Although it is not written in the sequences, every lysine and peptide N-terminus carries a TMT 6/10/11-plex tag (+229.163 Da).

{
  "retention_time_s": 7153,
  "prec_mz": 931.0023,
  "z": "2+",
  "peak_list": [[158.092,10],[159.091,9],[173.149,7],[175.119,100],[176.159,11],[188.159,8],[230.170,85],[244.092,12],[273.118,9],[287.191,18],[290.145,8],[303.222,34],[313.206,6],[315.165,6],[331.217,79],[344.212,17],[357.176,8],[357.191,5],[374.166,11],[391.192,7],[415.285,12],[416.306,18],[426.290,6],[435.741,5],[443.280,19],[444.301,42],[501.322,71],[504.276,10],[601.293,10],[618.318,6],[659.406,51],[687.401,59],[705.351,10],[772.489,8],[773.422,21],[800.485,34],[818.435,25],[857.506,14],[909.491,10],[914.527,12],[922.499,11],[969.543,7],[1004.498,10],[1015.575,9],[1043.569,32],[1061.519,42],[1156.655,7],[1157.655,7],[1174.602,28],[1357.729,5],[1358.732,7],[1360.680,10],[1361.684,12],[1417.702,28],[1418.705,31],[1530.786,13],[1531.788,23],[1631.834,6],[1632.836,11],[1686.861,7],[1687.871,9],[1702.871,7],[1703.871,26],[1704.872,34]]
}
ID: TLGWLGGELSNLTDR, probability 99%
Mods: only the fixed ones | Formula: C79[13C]4H134N21[15N]O26 | Share of listed intensity explained: 80% | Bond coverage: 14 of 14 | Observed mass: 1859.990 Da | Order taken from the database: none
Matched peaks: 175.119 -> y(1); 290.145 -> y(2); 391.192 -> y(3); 504.276 -> y(4); 618.318 -> y(5); 705.351 -> y(6); 818.435 -> y(7); 1004.498 -> y(9); 1061.519 -> y(10); 1174.602 -> y(11); 1360.680 -> y(12); 1417.702 -> y(13); 1530.786 -> y(14); 331.217 -> b(1); 444.301 -> b(2); 501.322 -> b(3); 687.401 -> b(4); 800.485 -> b(5); 857.506 -> b(6); 914.527 -> b(7); 1043.569 -> b(8); 1156.655 -> b(9); 1357.729 -> b(11); 158.092 -> y(1)-NH3; 273.118 -> y(2)-NH3; 374.166 -> y(3)-NH3; 601.293 -> y(5)-NH3; 426.290 -> b(2)-H2O; 303.222 -> a(1); 416.306 -> a(2); 659.406 -> a(4); 772.489 -> a(5); 1015.575 -> a(8); 244.092 -> int. GGE; 315.165 -> int. LSN; 357.176 -> int. LGGE; 357.191 -> int. LGW; 159.091 -> immonium W; 230.170 -> whole tag; 1157.655 -> b(9)+i; 1358.732 -> b(11)+i; 1361.684 -> y(12)+i; 1418.705 -> y(13)+i; 1531.788 -> y(14)+i

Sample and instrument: Source organism: Drosophila melanogaster. The digesting enzyme was trypsin. Instrument used: Orbitrap Fusion. Fragmentation used: HCD.